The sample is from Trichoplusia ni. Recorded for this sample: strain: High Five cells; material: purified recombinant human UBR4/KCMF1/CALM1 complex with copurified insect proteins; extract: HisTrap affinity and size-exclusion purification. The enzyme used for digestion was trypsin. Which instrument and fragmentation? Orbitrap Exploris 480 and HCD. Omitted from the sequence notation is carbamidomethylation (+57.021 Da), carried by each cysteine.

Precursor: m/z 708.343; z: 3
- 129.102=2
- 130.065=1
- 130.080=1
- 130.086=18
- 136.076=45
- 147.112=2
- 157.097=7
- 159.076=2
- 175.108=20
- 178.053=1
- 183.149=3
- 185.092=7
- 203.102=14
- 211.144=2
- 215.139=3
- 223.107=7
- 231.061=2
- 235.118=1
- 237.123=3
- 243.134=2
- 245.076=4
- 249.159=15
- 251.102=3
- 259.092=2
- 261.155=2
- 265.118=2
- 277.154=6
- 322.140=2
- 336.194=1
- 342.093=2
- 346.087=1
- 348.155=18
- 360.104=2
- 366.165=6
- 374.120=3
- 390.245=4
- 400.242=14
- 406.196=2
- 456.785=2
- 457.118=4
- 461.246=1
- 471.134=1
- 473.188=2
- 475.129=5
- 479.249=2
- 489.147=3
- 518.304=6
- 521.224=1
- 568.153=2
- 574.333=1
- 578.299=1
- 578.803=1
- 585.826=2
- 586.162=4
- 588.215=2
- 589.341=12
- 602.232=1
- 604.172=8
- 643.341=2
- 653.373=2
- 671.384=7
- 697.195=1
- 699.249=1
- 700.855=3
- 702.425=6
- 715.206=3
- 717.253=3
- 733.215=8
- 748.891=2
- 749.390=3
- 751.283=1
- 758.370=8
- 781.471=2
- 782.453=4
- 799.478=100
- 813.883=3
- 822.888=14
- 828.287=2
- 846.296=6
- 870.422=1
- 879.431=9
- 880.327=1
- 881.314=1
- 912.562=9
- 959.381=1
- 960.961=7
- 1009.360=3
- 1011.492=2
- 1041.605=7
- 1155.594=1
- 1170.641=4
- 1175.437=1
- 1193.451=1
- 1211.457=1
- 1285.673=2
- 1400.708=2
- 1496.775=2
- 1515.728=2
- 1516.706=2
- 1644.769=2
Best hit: TTYIEDDDEEIPLAQSRK, 0.99
Share of listed intensity explained: 80% | Backbone bonds with an ion: 16 of 17 | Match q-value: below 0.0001 | Taxon: Trichoplusia ni | Order not fixed by the main ion series: S16-R17
Peaks accounted for:
- y1, 147.112
- y3, 390.245
- y4, 518.304
- y5, 589.341
- y6, 702.425
- y7, 799.478
- y7^2, 400.242
- y8, 912.562
- y8^2, 456.785
- y9, 1041.605
- y10, 1170.641
- y10^2, 585.826
- y11, 1285.673
- y11^2, 643.341
- y12, 1400.708
- y12^2, 700.855
- y13, 1515.728
- y13^2, 758.370
- y14, 1644.769
- y14^2, 822.888
- y15^2, 879.431
- y16^2, 960.961
- y17^2, 1011.492
- b2, 203.102
- b3, 366.165
- b4, 479.249
- b10, 1211.457
- y1-H2O, 129.102
- y1-NH3, 130.086
- y7-H2O, 781.471
- y7-NH3, 782.453
- y14-H2O^2, 813.883
- y15-H2O^2, 870.422
- b2-H2O, 185.092
- b3-H2O, 348.155
- b10-H2O, 1193.451
- a2, 175.108
- int. IP-CO, 183.149
- int. IP, 211.144
- int. IE-CO, 215.139
- int. DD, 231.061
- int. TY-CO, 237.123
- int. IE, 243.134
- int. ED, 245.076
- int. YI-CO, 249.159
- int. EE, 259.092
- int. TY, 265.118
- int. YI, 277.154
- int. EDD-H2O, 342.093
- int. DDD, 346.087
- int. EDD, 360.104
- int. DEE, 374.120
- int. YIE, 406.196
- int. IEDD, 473.188
- int. EDDD, 475.129
- int. DDEE, 489.147
- int. YIED, 521.224
- int. PLAQSR, 653.373
- imm(Y), 136.076